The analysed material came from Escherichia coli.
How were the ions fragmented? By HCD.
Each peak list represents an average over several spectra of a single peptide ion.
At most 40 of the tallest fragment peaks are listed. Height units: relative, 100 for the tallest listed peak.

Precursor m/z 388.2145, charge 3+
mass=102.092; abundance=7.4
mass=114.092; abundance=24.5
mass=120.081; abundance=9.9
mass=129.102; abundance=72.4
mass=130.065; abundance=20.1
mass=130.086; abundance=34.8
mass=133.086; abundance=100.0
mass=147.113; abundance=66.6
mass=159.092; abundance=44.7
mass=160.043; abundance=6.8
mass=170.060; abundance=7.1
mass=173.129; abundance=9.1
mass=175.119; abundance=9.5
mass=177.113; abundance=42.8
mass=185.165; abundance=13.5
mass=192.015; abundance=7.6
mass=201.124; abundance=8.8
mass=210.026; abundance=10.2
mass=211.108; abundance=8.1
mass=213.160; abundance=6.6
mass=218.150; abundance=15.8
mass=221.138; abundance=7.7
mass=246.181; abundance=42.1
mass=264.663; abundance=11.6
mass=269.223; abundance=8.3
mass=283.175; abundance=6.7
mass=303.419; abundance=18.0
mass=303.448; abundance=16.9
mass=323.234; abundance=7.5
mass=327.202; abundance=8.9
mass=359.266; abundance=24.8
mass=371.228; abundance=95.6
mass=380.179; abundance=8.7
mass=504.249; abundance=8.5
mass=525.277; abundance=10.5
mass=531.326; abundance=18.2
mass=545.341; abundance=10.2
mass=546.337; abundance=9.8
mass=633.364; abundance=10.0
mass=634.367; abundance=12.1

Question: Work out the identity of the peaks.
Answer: y1-H2O (129.102), y1 (147.113), W immonium (159.092), y2 (246.181), y1-NH3 (130.086), y3 (359.266), y4-NH3²⁺ (264.663), y8²⁺ (525.277), y4 (545.341), b4 (504.249)

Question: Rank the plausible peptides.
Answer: {"LKM(+15.99)DNWIVK": "99%"}

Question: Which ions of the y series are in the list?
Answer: y1, y2, y3, y4 and y8.

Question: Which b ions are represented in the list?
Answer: b4.